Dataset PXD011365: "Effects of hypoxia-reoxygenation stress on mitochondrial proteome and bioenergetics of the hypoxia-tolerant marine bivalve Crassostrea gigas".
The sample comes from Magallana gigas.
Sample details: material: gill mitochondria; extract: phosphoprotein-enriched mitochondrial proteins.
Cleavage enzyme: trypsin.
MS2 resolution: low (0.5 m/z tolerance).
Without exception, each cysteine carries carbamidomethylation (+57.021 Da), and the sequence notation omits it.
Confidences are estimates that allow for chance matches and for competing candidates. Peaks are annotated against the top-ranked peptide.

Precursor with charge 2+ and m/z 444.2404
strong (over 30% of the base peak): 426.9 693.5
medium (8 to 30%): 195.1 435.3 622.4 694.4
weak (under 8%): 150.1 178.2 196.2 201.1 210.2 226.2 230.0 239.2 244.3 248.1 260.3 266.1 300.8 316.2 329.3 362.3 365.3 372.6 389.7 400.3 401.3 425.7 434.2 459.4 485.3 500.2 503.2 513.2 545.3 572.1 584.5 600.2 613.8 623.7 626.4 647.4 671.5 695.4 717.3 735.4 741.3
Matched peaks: 260.3 y2; 459.4 y5; 622.4 y6; 693.5 y7; 195.1 b2; 266.1 b3; 500.2 b5; 741.3 b8; 435.3 precursor-H2O++
Peptide: GHAYAGAIK, 0.99
Calculated mass: 886.4661 Da; Intensity explained: 32%; Backbone bonds with an ion: 6 of 8; Residues the ladder does not order: G1-H2, G6-A7